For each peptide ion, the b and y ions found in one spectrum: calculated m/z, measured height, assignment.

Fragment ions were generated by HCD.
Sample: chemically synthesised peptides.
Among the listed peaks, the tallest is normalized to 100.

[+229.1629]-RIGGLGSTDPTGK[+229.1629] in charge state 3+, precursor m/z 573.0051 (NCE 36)
193.639 2 b1 2+
307.203 3 b4 2+
316.202 25 y4 2+
363.745 1 b5 2+
373.716 1 y5 2+
376.276 5 y1
386.271 2 b1
392.256 2 b6 2+
433.297 21 y2
435.772 5 b7 2+
486.295 5 b8 2+
534.345 19 y3
543.809 100 b9 2+
592.335 2 b10 2+
613.398 3 b4
631.398 48 y4
642.859 1 b11 2+
746.425 3 y5
783.504 1 b6
870.536 1 b7
971.584 1 b8
1086.610 11 b9

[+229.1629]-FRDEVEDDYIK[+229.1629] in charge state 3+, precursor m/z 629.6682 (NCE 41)
267.173 7 b2 2+
324.687 44 b3 2+
376.276 100 y1
377.239 6 b1
389.208 38 b4 2+
438.742 5 b5 2+
489.360 49 y2
503.264 18 b6 2+
533.340 4 b2
560.777 42 b7 2+
618.291 97 b8 2+
648.367 8 b3
652.423 34 y3
699.822 9 b9 2+
756.364 3 b10 2+
767.450 18 y4
777.409 9 b4
876.478 4 b5
882.477 10 y5
1005.520 6 b6
1011.520 6 y6
1110.588 3 y7
1120.547 15 b7
1235.574 40 b8
1239.631 2 y8
1398.637 4 b9

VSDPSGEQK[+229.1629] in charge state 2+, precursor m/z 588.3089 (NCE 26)
302.135 4 b3
376.276 8 y1
437.745 100 y6 2+
495.259 39 y7 2+
504.334 13 y2
538.775 6 y8 2+
633.377 2 y3
672.284 4 b7
690.398 9 y4
777.430 6 y5
800.342 2 b8
874.483 14 y6
989.510 4 y7

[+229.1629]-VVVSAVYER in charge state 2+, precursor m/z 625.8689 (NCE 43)
175.119 100 y1
304.162 9 y2
329.239 69 b1
428.307 49 b2
467.225 8 y3
527.375 29 b3
566.293 5 y4
614.407 42 b4
637.330 6 y5
685.445 51 b5
724.362 11 y6
784.513 19 b6
823.431 13 y7
922.499 20 y8
947.576 2 b7

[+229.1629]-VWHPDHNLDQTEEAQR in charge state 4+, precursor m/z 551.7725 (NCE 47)
175.119 74 y1
303.178 20 y2
326.692 13 b3 2+
329.239 100 b1
334.510 6 b6 3+
372.524 13 b7 3+
374.215 64 y3
375.218 13 b4 2+
432.732 58 b5 2+
448.561 4 b9 3+
501.261 63 b6 2+
503.257 68 y4
515.318 84 b2
558.283 42 b7 2+
614.825 4 b8 2+
632.300 41 y5
652.377 85 b3
672.338 12 b9 2+
733.348 24 y6
845.382 6 y14 2+
861.406 7 y7
864.457 27 b5
976.433 4 y8

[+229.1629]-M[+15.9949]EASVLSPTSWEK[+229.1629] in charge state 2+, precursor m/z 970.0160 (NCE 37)
376.276 79 y1
377.206 12 b1
488.769 1 y6 2+
505.318 43 y2
506.248 13 b2
577.285 8 b3
664.317 19 b4
691.398 33 y3
763.386 14 b5
778.430 33 y4
876.470 12 b6
879.477 9 y5
963.502 10 b7
976.530 100 y6
1063.562 61 y7
1176.646 39 y8
1248.634 1 b10
1275.715 15 y9
1362.747 14 y10
1433.784 10 y11
1562.826 6 y12

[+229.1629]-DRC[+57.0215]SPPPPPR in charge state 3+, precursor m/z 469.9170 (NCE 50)
175.119 44 y1
233.642 3 y4 2+
251.153 24 b2 2+
272.172 17 y2
282.169 1 y5 2+
331.168 14 b3 2+
345.197 23 b1
369.224 25 y3
374.684 100 b4 2+
423.210 4 b5 2+
466.277 34 y4
471.737 4 b6 2+
501.298 11 b2
563.330 16 y5
617.316 4 b9 2+
747.415 1 y7

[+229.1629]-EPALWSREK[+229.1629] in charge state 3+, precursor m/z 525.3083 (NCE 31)
331.213 15 y3 2+
359.213 40 b1
374.729 4 y4 2+
376.276 19 y1
456.266 3 b2
467.769 4 y5 2+
505.318 25 y2
524.311 3 y6 2+
527.303 21 b3
535.303 15 b7 2+
599.825 11 b8 2+
608.356 100 y8 2+
640.387 53 b4
826.466 9 b5
913.498 3 b6
934.531 1 y5

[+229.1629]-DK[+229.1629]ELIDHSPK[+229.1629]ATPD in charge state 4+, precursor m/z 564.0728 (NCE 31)
231.098 55 y2
332.145 5 y3
345.197 4 b1
416.252 4 b3 2+
429.250 9 y6 2+
437.255 32 b7 3+
466.266 50 b8 3+
529.337 7 b5 2+
541.296 5 y8 2+
586.850 100 b6 2+
617.703 14 b10 3+
637.031 4 y13 3+
641.382 23 b11 3+
655.379 27 b7 2+
675.065 55 b12 3+
698.895 23 b8 2+
707.415 5 b13 3+
857.493 21 y6
944.525 5 y7

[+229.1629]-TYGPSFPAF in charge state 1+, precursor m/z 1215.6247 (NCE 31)
237.123 2 y2
331.218 40 b1
334.176 29 y3
481.245 7 y4
494.281 48 b2
551.303 67 b3
648.355 6 b4
665.329 6 y6
722.351 4 y7
735.387 100 b5
882.456 95 b6
885.414 2 y8
979.509 6 b7
1050.546 18 b8